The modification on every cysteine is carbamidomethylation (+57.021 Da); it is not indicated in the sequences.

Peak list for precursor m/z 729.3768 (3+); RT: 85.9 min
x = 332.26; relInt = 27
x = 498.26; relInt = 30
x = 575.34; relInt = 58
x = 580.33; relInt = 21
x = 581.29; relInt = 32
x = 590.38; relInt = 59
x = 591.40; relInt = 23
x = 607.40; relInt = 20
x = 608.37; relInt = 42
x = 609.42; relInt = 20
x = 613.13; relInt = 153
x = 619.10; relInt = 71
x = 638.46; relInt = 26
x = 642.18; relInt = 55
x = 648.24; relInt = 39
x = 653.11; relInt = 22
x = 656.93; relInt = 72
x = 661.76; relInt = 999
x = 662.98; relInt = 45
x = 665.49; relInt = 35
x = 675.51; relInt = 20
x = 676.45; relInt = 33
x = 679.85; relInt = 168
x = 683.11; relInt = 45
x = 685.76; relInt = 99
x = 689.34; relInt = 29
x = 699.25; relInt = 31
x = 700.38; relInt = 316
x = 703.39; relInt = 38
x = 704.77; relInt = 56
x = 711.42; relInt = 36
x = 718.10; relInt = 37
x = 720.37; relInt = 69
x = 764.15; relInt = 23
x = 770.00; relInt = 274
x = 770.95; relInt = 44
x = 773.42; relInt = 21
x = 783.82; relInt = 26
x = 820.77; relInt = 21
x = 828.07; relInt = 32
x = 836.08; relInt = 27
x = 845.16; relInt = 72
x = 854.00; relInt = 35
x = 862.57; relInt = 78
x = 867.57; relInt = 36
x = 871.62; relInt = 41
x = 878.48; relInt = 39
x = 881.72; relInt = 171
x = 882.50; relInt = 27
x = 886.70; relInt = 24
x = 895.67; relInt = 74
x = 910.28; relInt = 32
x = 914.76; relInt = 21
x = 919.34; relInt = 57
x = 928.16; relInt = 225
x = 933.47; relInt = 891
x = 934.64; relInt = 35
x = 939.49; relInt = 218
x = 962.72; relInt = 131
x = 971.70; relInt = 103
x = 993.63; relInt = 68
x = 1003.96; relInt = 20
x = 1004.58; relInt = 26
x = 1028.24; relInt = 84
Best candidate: SLPVTPGEPASISCRSSQSLL
Conf.: 0.99
PTMs: only the fixed ones
Chemical formula: C92H156N26O33S
Monoisotopic mass: 2185.1049 Da
Precursor error: +1.7 ppm
Bond coverage: 7 of 20
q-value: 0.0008
Measured neutral mass: 2185.109 Da
Order taken from the database: S1-L2, P3-T5, P6-E8, A10-Q18
Labelled peaks: 332.26 y3 | 498.26 b5 | 703.39 y13 2+ | 878.48 b9 | 928.16 b18 2+ | 933.47 y8-NH3 | 934.64 y8-NH3 isotope | 962.72 b19-H2O 2+ | 971.70 b19 2+ | 993.63 y19 2+ | 1028.24 b20 2+

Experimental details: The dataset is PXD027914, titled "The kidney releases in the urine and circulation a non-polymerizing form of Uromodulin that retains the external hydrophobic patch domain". The material is from Homo sapiens. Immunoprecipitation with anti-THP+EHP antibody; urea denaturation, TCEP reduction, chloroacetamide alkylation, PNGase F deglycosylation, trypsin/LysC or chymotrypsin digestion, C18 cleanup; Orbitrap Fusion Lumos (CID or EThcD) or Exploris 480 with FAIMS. Conditions of this sample: method: Orbitrap Fusion Lumos, chymotrypsin digest, CID. Enzyme used for proteolysis: chymotrypsin. Precursors were fragmented using CID. Expect fragment mass errors of up to 0.5 m/z.